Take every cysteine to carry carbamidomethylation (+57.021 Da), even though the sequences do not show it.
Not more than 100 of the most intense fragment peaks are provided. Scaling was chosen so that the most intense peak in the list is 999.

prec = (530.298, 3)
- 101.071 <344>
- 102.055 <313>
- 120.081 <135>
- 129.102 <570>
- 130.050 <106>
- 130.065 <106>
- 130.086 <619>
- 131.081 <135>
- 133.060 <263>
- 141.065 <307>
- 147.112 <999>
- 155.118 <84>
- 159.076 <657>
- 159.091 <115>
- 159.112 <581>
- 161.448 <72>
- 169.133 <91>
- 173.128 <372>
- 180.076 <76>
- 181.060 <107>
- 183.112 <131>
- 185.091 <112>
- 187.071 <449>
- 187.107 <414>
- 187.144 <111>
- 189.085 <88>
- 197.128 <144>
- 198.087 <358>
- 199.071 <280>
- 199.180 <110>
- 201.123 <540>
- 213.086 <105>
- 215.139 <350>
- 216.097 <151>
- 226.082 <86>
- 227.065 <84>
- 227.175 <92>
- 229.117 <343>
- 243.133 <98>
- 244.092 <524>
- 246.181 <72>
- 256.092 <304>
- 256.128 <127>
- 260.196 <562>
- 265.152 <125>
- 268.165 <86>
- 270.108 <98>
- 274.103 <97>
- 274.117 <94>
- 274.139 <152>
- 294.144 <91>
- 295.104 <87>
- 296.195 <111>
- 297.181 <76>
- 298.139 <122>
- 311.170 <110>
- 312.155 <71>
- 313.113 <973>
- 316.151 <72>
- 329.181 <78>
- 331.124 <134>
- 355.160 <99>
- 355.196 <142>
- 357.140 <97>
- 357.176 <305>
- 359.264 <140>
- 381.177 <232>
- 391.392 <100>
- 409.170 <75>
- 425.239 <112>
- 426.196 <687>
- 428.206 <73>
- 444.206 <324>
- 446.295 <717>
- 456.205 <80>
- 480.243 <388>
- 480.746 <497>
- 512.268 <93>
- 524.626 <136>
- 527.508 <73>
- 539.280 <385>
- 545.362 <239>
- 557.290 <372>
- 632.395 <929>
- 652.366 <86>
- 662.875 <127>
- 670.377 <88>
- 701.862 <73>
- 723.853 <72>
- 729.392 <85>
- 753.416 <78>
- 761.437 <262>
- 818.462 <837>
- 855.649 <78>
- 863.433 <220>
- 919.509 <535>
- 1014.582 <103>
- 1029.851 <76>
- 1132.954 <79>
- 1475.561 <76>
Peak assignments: 101.071 immonium Q, 102.055 immonium E, 129.102 y1-H2O, 130.086 y1-NH3, 131.081 TG-CO internal, 141.065 TG-H2O internal, 147.112 y1, 159.076 TG internal, 159.112 SV-CO internal, 187.071 GE internal, 187.107 SV internal, 198.087 QS-H2O internal, 199.180 IL-CO internal, 201.123 a2, 215.139 y4-NH3++, 216.097 QS internal, 227.175 IL internal, 229.117 b2, 244.092 DQ internal, 256.092 GES-H2O internal, 256.128 SVS-H2O internal, 260.196 y2, 274.103 GES internal, 274.139 SVS internal, 298.139 ESV-H2O internal, 313.113 DQS-H2O internal, 316.151 ESV internal, 329.181 a3, 331.124 DQS internal, 357.176 b3, 359.264 y3, 426.196 b4-H2O, 444.206 b4, 446.295 y4, 539.280 b5-H2O, 545.362 y5, 557.290 b5, 632.395 y6, 652.366 b6-H2O, 670.377 b6, 729.392 y14-H2O++, 753.416 b7-H2O, 761.437 y7, 818.462 y8, 919.509 y9, 1014.582 y10-H2O
Best match: IDQSILTGESVSVIK (99%)
Modifications: none; Chemical formula: C69H121N17O25; Monoisotopic mass: 1587.8720 Da; Intensity explained: 71%; Backbone bonds with an ion: 13 of 14; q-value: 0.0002; Neutral mass: 1587.872 Da; Order not shown by the fragments: I1-D2

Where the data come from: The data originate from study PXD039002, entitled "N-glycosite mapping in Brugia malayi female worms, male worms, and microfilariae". Species of origin: Brugia malayi. Digestion enzyme: trypsin. Fragmentation by HCD; spectra measured on Q Exactive.